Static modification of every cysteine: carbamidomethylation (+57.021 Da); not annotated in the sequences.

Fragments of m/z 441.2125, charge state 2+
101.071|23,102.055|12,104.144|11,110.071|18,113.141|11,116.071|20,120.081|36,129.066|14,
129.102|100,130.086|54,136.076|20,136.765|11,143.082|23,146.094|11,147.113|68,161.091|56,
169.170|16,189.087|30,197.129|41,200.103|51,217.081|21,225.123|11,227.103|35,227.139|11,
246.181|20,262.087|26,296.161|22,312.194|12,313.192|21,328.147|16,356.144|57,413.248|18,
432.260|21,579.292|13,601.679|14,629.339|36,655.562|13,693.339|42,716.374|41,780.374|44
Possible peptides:
1. TSNM(+15.99)WVK, 0.98
Formula: C38H60N10O12S; Calculated mass: 880.4113 Da; Precursor mass error: -1.0 ppm; Share of listed intensity explained: 47%; Backbone bonds with an ion: 6 of 6; Source protein: Cytochrome c oxidase subunit 13, mitochondrial (COX13, P32799); Neutral mass: 880.410 Da; Termini: one end was not made by the enzyme; Residues the ladder does not order: none
Peak annotations:
101.071|23 <?>,102.055|12 <?>,104.144|11 <?>,110.071|18 <?>,113.141|11 <?>,116.071|20 <?>,120.081|36 <?>,129.066|14 <?>,
129.102|100 <y1-18>,130.086|54 <y1-17>,136.076|20 <?>,136.765|11 <?>,143.082|23 <?>,146.094|11 <?>,147.113|68 <y1>,161.091|56 <a2>,
169.170|16 <?>,189.087|30 <b2>,197.129|41 <?>,200.103|51 <?>,217.081|21 <?>,225.123|11 <?>,227.103|35 <?>,227.139|11 <?>,
246.181|20 <y2>,262.087|26 <?>,296.161|22 <?>,312.194|12 <?>,313.192|21 <?>,328.147|16 <?>,356.144|57 <?>,413.248|18 <?>,
432.260|21 <y3>,579.292|13 <y4>,601.679|14 <?>,629.339|36 <y5-64>,655.562|13 <?>,693.339|42 <y5>,716.374|41 <y6-64>,780.374|44 <y6>

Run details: Sample organism: Saccharomyces cerevisiae. Conditions of this sample: material: mitochondria. The protease used was trypsin. Run on Orbitrap Exploris 480.